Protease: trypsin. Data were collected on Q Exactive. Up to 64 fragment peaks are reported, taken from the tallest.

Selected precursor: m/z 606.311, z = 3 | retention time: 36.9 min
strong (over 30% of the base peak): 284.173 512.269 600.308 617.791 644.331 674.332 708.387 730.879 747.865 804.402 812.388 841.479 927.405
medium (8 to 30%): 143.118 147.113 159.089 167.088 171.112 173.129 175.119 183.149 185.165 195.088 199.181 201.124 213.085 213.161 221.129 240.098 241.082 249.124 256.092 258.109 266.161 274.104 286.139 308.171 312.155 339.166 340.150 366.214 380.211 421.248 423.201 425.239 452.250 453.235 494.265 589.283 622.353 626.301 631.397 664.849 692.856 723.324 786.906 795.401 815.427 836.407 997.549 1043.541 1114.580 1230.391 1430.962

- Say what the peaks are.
  147.11 → y1 +K
284.17 → y2 +H
512.27 → y4 +PM
626.30 → y5 +N
812.39 → y6 +W
927.41 → y7 +D
589.28 → y9^2 +HL
617.79 → y10^2 +G
674.33 → y11^2 +L
730.88 → y12^2 +L
258.11 → b2 +QE
266.16 → y2-H2O
836.41 → y14-NH3^2
240.10 → b2-H2O
241.08 → b2-NH3
339.17 → b3-H2O
340.15 → b3-NH3
452.25 → b4-H2O
453.24 → b4-NH3
622.35 → b6-H2O
380.21 → b7-H2O^2
494.27 → b9-H2O^2
644.33 → b11-H2O^2
692.86 → b12-H2O^2
600.31 → precursor-H2O^3
143.12 → LG-CO internal
171.11 → LG internal
185.17 → VL-CO internal
195.09 → GH internal
213.16 → VL internal
308.17 → LGH internal
423.20 → GHLD internal
159.09 → W immonium

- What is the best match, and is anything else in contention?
  1. QEVLLGHLDWNPMHK (prob. 99%)

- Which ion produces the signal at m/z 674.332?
  For m/z 674.332, the assignment is y11^2: the last 11 residues (LGHLDWNPMHK), charge 2+.

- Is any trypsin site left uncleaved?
  None present.